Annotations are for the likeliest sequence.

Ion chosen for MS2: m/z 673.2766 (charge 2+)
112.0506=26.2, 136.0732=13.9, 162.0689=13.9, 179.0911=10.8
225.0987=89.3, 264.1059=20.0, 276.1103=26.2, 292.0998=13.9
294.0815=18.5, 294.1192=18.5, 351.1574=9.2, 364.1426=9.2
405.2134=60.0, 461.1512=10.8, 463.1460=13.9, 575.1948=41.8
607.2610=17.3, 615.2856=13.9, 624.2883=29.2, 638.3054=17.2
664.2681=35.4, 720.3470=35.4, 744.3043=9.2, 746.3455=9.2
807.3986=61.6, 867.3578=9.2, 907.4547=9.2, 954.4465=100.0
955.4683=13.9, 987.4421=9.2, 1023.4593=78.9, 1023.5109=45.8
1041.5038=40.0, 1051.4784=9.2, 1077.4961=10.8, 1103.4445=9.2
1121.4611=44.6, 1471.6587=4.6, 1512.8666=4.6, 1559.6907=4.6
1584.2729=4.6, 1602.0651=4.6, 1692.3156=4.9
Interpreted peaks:
y(3) +TER 405.2134
y(5) +SD 607.2610
y(6) +L 720.3470
y(7) +S 807.3986
y(8) +F 954.4465
y(9) +S[Phospho] 1121.4611
b(2) +SH 225.0987
y(9)-98 1023.4593
y(9)-18 1103.4445
b(3)-98 294.1192
precursor-98^2 624.2883
precursor-18^2 664.2681
Leading candidate: SHS[Phospho]FSLSDTER
Match confidence: 0.99
Also possible: n/a
Chemical formula: C52H81N16O24P
Monoisotopic mass: 1344.5347 Da
Mass error: +2.9 ppm
Intensity explained: 56%
Backbone bonds with an ion: 6 of 10
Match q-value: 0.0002

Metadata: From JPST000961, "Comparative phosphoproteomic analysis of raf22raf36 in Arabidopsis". Taxonomy: Arabidopsis thaliana. The digesting enzyme was trypsin. The measurements were made on TripleTOF 5600.